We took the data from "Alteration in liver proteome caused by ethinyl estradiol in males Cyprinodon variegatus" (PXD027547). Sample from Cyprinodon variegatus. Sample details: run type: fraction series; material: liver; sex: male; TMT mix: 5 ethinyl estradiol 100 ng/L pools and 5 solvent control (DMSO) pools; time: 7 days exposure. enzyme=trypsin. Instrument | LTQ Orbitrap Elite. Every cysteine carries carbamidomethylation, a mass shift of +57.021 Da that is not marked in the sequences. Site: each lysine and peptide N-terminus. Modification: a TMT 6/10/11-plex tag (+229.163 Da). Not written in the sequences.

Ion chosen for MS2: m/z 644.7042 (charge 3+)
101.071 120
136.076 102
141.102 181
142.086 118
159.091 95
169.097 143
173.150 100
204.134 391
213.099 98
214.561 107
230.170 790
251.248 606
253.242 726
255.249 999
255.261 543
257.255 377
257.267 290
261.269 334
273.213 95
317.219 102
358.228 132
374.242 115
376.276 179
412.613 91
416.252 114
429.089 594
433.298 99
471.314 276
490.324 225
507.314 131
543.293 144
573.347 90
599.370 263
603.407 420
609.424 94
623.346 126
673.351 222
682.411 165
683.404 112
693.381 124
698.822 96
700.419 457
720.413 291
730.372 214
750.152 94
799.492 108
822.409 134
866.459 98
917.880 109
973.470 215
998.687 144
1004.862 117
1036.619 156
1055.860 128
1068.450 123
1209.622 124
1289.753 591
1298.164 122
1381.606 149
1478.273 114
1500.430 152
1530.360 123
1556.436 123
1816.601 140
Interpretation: QLQTVQAQLADMK 90%
Calculated mass: 1931.0916 Da | Error: -0.4 ppm | Matched intensity: 19% | Bonds covered: 8 of 12 | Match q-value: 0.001 | Protein's organism: Cyprinodon variegatus | Observed mass: 1931.091 Da
Interpreted peaks:
230.170 → whole tag
700.419 → b4
471.314 → b2
599.370 → b3
376.276 → y1
682.411 → b4-H2O
358.228 → b1
507.314 → y2
693.381 → y4
101.071 → Imm-Q
799.492 → b5